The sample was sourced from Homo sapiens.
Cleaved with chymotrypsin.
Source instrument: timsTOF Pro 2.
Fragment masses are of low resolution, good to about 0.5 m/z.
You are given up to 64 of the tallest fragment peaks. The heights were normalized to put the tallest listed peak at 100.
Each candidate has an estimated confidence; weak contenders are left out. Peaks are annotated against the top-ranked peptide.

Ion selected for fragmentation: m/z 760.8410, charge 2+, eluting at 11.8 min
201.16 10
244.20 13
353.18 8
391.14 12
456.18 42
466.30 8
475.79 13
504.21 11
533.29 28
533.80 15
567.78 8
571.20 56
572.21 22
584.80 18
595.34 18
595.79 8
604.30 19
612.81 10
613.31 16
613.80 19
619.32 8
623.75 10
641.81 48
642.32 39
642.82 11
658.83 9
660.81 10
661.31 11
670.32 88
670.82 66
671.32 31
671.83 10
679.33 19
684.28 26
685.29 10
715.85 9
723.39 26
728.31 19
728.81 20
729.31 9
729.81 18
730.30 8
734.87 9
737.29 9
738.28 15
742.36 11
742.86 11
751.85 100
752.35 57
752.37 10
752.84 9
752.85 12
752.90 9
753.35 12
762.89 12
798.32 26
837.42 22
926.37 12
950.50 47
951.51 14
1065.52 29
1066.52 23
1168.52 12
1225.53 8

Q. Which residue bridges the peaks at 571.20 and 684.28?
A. That is a gap of 113.08, so it matches leucine or isoleucine (L/I) (residue mass 113.08).

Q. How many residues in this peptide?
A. Residue count: 14.

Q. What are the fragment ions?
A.
* 353.18 = y4
* 456.18 = y5
* 571.20 = y6
* 684.28 = y7
* 798.32 = y8
* 926.37 = y9
* 660.81 = y12++
* 201.16 = b2
* 466.30 = b4
* 595.34 = b5
* 723.39 = b6
* 837.42 = b7
* 950.50 = b8
* 1065.52 = b9
* 1168.52 = b10
* 1225.53 = b11
* 641.81 = b12++
* 670.32 = b13++
* 751.85 = parent-H2O++
* 572.21 = y6 isotope
* 685.29 = y7 isotope
* 951.51 = b8 isotope
* 1066.52 = b9 isotope

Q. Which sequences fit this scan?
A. TVKHEQNIDCGGGY
Assignment confidence: 0.99

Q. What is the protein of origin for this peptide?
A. Calreticulin (CALR, P27797), residues 96 to 109.

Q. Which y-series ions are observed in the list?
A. y4, y5, y6, y7, y8, y9 and y12.

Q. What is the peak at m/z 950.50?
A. m/z 950.50 is identified as b8, representing the first 8 residues (TVKHEQNI), charge 1+.

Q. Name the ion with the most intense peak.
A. At m/z 751.85: parent-H2O++, corresponding to the whole peptide after loss of water.